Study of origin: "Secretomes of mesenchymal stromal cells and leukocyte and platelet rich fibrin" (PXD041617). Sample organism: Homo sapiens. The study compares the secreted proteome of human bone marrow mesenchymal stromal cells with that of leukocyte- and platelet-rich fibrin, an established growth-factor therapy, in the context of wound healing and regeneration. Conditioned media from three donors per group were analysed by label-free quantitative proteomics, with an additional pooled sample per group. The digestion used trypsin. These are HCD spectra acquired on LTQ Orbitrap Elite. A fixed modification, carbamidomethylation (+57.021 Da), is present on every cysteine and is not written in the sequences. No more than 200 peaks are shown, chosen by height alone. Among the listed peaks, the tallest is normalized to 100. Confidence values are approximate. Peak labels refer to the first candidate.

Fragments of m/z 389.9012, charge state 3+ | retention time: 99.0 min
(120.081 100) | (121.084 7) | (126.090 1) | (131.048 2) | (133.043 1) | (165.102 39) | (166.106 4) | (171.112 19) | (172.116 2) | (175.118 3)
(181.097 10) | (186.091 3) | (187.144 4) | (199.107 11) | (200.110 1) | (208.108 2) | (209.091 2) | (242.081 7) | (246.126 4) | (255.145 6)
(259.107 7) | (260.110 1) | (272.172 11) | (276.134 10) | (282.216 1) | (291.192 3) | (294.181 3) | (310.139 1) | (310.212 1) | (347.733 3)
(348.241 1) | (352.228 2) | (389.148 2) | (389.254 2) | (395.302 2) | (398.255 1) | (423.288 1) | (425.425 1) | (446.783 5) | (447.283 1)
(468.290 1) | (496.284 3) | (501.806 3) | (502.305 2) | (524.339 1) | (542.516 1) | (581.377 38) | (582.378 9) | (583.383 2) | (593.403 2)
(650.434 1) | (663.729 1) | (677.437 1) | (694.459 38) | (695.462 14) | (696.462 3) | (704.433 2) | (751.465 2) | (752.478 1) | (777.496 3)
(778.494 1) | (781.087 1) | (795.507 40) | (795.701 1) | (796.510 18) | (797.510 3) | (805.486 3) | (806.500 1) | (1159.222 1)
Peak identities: 120.081 F immonium, 121.084 F immonium isotope, 171.112 int(PT-CO), 172.116 int(PT-CO) isotope, 175.118 y1, 181.097 int(PT-H2O), 199.107 int(PT), 200.110 int(PT) isotope, 255.145 y2-NH3, 259.107 b2-NH3, 260.110 b2-NH3 isotope, 272.172 y2, 276.134 b2, 291.192 y5²⁺, 294.181 int(T[-18.0106]LP), 310.212 int(LLT[-18.0106]), 347.733 y6²⁺, 398.255 y7²⁺, 446.783 y8²⁺, 447.283 y8²⁺ isotope, 468.290 y4, 501.806 y9-H2O²⁺, 502.305 y9-H2O²⁺ isotope, 581.377 y5, 582.378 y5 isotope, 583.383 y5 2nd isotope, 677.437 y6-NH3, 694.459 y6, 695.462 y6 isotope, 696.462 y6 2nd isotope, 777.496 y7-H2O, 778.494 y7-H2O isotope, 795.507 y7, 796.510 y7 isotope, 797.510 y7 2nd isotope
Sequence: FQPTLLT[-18.0106]LPR (very likely, 85%)
Formula: C56H90N14O13
Cleavages seen: 7 of 9
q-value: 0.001
Protein: Plasma protease C1 inhibitor (SERPING1, P05155)
Position in protein: 391-400
Protein's organism: Homo sapiens
Order not shown by the fragments: F1-Q2, T7-L8